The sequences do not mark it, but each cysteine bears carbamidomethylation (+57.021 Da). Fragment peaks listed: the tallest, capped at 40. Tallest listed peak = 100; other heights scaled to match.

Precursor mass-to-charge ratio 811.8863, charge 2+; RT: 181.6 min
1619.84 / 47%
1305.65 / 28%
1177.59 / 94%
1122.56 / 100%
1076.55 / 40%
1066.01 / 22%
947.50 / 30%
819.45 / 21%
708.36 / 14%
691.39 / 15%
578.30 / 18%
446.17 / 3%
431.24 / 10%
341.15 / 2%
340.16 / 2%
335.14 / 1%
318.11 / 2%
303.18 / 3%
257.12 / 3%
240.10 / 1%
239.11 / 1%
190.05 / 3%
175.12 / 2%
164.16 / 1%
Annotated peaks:
175.12 → y1
303.18 → y2
431.24 → y3
578.30 → y4
691.39 → y5
819.45 → y6
947.50 → y7
1076.55 → y8
1177.59 → y9
1305.65 → y10
190.05 → b1
318.11 → b2
446.17 → b3
708.36 → y11-H2O(2+)
257.12 → int QQ
First choice: (ac)-M(ox)QQTEQQLFQQR (0.99)
Modifications: acetylation on the N-terminus and oxidation on M1
Calculated monoisotopic mass: 1621.7519 Da
Error: +3.8 ppm
Matched intensity: 62%
Bond coverage: 11 of 11
Protein match: RRM domain-containing protein (LOC112279194, A0A2K1L0S1)
Residues: 1-12
Precursor neutral mass: 1621.758 Da
Order taken from the database: none

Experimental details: Biological source: Physcomitrium patens. Digested with trypsin. Which instrument? LTQ Orbitrap Velos.